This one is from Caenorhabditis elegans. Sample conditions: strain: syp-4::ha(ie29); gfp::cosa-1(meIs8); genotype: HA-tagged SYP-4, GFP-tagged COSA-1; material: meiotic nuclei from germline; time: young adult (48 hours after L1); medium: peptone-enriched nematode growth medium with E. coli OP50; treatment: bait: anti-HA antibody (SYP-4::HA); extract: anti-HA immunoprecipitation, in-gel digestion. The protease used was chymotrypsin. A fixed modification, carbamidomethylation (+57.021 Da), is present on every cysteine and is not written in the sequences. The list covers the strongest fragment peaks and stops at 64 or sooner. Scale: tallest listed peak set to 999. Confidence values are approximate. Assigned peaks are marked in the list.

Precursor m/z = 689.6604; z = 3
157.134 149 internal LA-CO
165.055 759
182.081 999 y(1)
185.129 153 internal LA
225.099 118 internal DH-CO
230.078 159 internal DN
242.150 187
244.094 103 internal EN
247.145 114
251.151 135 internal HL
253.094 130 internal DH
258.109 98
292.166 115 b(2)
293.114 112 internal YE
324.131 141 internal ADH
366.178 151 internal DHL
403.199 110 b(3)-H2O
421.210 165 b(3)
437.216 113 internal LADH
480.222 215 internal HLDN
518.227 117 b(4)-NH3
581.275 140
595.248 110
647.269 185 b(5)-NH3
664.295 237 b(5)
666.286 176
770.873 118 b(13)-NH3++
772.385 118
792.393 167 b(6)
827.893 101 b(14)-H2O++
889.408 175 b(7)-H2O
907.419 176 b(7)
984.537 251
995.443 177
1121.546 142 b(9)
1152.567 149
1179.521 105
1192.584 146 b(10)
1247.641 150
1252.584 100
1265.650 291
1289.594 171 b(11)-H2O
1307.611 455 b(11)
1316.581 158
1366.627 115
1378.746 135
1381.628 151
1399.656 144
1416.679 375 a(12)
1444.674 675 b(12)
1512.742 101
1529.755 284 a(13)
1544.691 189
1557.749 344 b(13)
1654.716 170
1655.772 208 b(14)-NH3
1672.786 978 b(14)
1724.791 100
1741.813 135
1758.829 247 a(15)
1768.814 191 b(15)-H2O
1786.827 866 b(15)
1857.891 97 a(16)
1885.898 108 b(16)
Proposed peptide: KYENEKDTLADHLDNVY (confident)
Mass error: +0.1 ppm; Bond coverage: 13 of 16; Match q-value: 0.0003; Protein: UDP-glucuronosyltransferase (ugt-22, Q9U3Q6); Position in protein: 341-357; Taxon: Caenorhabditis elegans